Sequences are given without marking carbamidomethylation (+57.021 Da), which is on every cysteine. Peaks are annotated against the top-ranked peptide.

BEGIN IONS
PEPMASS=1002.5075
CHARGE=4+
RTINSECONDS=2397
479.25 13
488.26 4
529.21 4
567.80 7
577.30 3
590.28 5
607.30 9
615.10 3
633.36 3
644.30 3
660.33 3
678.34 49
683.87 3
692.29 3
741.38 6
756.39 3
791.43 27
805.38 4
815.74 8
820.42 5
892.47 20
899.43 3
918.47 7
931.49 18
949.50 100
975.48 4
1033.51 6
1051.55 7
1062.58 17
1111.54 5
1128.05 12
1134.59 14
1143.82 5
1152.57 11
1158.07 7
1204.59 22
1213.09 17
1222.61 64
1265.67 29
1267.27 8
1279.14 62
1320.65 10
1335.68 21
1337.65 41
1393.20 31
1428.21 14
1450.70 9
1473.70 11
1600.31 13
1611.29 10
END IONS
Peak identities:
y5	479.25
y6	607.30
y7	678.34
y8	791.43
y9	892.47
y10	949.50
y11	1062.58
y12	1222.61
y13	1337.65
y14	1450.70
y18++	975.48
y21++	1128.05
y23++	1213.09
y27++	1428.21
b10	1051.55
b11	1152.57
b12	1265.67
b13++	683.87
b14++	741.38
b16++	820.42
b22++	1158.07
b24++	1279.14
b25++	1335.68
b26++	1393.20
y6-NH3	590.28
y7-H2O	660.33
y10-H2O	931.49
y12-H2O	1204.59
b10-H2O	1033.51
b11-H2O	1134.59
b11-H2O++	567.80
Plausible peptides:
  IKPDPDNGTITITDTGIGM(+15.99)TKEELIDCLGTIAQSGTSK: 0.99
Mods: oxidation on M19; Formula: C168H284N44O64S2; Calculated monoisotopic mass: 4005.9762 Da; Precursor mass error: +6.1 ppm; Cleavages seen: 20 of 37; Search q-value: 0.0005

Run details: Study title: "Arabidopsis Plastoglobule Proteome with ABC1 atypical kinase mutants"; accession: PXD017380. Taxonomy: Arabidopsis thaliana. Enzyme: trypsin. The measurements were made on Q Exactive.